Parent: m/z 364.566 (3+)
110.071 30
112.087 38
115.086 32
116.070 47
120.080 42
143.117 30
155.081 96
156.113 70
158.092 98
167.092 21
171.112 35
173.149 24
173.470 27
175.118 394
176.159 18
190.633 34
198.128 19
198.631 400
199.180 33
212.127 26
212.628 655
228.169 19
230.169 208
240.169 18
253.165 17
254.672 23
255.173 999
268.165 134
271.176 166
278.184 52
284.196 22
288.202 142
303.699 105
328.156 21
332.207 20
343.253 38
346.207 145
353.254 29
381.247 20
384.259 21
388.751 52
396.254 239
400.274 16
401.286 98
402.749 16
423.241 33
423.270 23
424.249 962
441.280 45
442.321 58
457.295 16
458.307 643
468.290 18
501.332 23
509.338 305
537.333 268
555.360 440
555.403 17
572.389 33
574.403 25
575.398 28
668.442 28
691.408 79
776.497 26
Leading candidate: (+229.16)-H(+57.02)LPGLLR, 90%
Share of listed intensity explained: 69%; Backbone bonds with an ion: 6 of 6; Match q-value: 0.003; Taxon: Chaetomium thermophilum; Measured neutral mass: 1090.676 Da; Order taken from the database: none
What each peak is:
175.118: y1
288.202: y2
401.286: y3
458.307: y4
555.360: y5
278.184: y5 2+
668.442: y6
424.249: b1
212.628: b1 2+
537.333: b2
691.408: b4
346.207: b4 2+
402.749: b5 2+
158.092: y1-NH3
271.176: y2-NH3
384.259: y3-NH3
441.280: y4-NH3
396.254: a1
509.338: a2
143.117: int(GL-CO)
155.081: int(PG)
171.112: int(GL)
268.165: int(LPG)
284.196: int(GLL)
381.247: int(LPGL)
110.071: immonium H
112.087: immonium R-NH3
230.169: cleaved tag

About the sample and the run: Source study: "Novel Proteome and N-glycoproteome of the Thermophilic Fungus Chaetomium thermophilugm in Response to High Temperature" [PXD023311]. The sample was prepared from Thermochaetoides thermophila. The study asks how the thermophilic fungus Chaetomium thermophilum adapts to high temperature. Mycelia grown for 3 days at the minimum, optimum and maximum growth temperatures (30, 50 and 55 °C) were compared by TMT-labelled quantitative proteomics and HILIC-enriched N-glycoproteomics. Sample conditions: strain: CGMCC 3.17990; material: mycelium; medium: CCM medium; time: 3 days growth; temperature: 30, 50 and 55 °C mixed in one TMT set; fraction: 14. The protease used was trypsin. Peptides were fragmented with HCD and the spectra were recorded on Q Exactive Plus.